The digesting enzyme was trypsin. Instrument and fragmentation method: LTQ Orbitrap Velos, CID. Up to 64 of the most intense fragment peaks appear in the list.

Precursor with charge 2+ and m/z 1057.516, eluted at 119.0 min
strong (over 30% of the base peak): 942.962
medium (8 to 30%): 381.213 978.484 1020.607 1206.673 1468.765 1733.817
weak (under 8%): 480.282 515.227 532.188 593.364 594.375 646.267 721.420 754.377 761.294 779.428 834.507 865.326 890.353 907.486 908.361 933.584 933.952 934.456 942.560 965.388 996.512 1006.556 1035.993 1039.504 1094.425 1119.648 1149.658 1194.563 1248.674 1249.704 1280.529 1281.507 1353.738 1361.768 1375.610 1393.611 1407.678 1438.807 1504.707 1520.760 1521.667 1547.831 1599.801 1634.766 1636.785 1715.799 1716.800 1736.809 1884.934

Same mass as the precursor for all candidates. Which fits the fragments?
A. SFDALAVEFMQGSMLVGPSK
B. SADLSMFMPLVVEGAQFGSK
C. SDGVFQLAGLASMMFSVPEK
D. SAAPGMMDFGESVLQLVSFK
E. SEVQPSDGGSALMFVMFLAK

Option: D; peptide: SAAPGMMDFGESVLQLVSFK.

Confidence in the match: 0.99
Labelled peaks: 381.21 y(3), 480.28 y(4), 515.23 b(6), 532.19 internal-PGMMD, 593.36 y(5), 646.27 b(7), 721.42 y(6), 761.29 b(8), 834.51 y(7), 890.35 b(9)-H2O, 908.36 b(9), 933.95 y(17)-H2O²⁺, 934.46 y(17)-NH3²⁺, 942.96 y(17)²⁺, 965.39 b(10), 978.48 y(18)²⁺, 1020.61 y(9), 1094.43 b(11), 1149.66 y(10), 1206.67 y(11), 1280.53 b(13), 1353.74 y(12), 1375.61 b(14)-H2O, 1393.61 b(14), 1468.77 y(13), 1521.67 b(15), 1599.80 y(14), 1634.77 b(16), 1715.80 b(17)-H2O, 1716.80 b(17)-NH3, 1733.82 b(17), 1884.93 y(17)